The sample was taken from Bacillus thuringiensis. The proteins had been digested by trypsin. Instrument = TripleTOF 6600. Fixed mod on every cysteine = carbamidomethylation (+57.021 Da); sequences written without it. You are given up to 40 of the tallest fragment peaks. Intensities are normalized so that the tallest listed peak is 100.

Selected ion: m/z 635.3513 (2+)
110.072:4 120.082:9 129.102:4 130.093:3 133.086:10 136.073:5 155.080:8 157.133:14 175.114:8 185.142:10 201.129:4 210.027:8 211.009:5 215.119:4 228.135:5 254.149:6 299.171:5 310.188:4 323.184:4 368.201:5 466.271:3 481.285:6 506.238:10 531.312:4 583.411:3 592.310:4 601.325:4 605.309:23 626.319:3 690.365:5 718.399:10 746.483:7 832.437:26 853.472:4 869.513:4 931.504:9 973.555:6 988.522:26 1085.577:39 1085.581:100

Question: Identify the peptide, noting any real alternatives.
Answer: AIPGVNLVEMAR
Confidence: 0.99

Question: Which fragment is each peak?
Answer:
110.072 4 n/a
120.082 9 n/a
129.102 4 n/a
130.093 3 n/a
133.086 10 n/a
136.073 5 n/a
155.080 8 n/a
157.133 14 a2
175.114 8 n/a
185.142 10 n/a
201.129 4 n/a
210.027 8 n/a
211.009 5 n/a
215.119 4 n/a
228.135 5 n/a
254.149 6 internal PGV
299.171 5 n/a
310.188 4 n/a
323.184 4 n/a
368.201 5 n/a
466.271 3 n/a
481.285 6 n/a
506.238 10 y4
531.312 4 n/a
583.411 3 n/a
592.310 4 n/a
601.325 4 n/a
605.309 23 y5
626.319 3 n/a
690.365 5 n/a
718.399 10 y6
746.483 7 n/a
832.437 26 y7
853.472 4 n/a
869.513 4 n/a
931.504 9 y8
973.555 6 n/a
988.522 26 y9
1085.577 39 y10
1085.581 100 n/a

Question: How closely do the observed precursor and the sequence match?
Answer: The theoretical value, m/z 635.3528, yields a relative error of -2.4 ppm.

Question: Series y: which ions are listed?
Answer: y4, y5, y6, y7, y8, y9 and y10.

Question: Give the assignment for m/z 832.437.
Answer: The peak at m/z 832.437 comes from y7, that is, the last 7 residues (NLVEMAR), charge 1+.

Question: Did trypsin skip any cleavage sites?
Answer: Zero missed sites.